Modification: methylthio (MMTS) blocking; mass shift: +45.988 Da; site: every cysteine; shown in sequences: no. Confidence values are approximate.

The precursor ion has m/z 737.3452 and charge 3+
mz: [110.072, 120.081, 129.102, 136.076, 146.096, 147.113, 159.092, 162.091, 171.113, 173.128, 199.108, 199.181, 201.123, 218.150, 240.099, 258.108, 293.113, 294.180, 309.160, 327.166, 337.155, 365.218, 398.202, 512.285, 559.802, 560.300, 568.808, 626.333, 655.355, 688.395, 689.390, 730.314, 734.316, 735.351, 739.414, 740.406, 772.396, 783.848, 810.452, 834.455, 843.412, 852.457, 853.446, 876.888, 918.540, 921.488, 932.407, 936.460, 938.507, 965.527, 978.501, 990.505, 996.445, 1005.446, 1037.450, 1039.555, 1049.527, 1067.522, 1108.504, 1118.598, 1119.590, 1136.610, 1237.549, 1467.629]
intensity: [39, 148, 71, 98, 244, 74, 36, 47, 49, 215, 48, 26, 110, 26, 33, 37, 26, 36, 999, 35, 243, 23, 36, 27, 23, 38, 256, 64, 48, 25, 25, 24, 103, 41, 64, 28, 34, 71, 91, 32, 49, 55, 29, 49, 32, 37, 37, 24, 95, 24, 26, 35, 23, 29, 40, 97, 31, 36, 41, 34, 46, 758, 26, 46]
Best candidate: SLEQWVTEEAGHLCDTFAK [90%]
Modified residues: only the fixed ones | Chemical formula: C96H144N24O32S2 | Precursor error: +14.4 ppm | Measured neutral mass: 2209.014 Da | Order taken from the database: S1-L2, E3-Q4, T7-E8, G11-T16
What each peak is: {"147.113": "y(1) +K", "218.150": "y(2) +A", "365.218": "y(3) +F", "1037.450": "y(9)", "1108.504": "y(10) +A", "1237.549": "y(11) +E", "1467.629": "y(13) +TE", "734.316": "y(13)^2+", "783.848": "y(14)^2+ +V", "876.888": "y(15)^2+ +W", "1005.446": "y(17)^2+ +EQ", "201.123": "b(2) +SL", "129.102": "y(1)-H2O", "932.407": "y(16)-NH3^2+", "996.445": "y(17)-H2O^2+", "173.128": "a(2)", "240.099": "int. EAG-H2O", "258.108": "int. EAG", "110.072": "imm H", "120.081": "imm F", "159.092": "imm W"}

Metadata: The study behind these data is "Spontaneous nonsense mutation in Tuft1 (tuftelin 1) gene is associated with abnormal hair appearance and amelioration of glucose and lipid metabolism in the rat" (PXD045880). Derived from Rattus norvegicus. Experimental condition: strain: BXH6 recombinant inbred; material: liver; genotype: wild type. Digestion of the proteins employed trypsin. Recorded with HCD fragmentation (instrument: Orbitrap Exploris 480).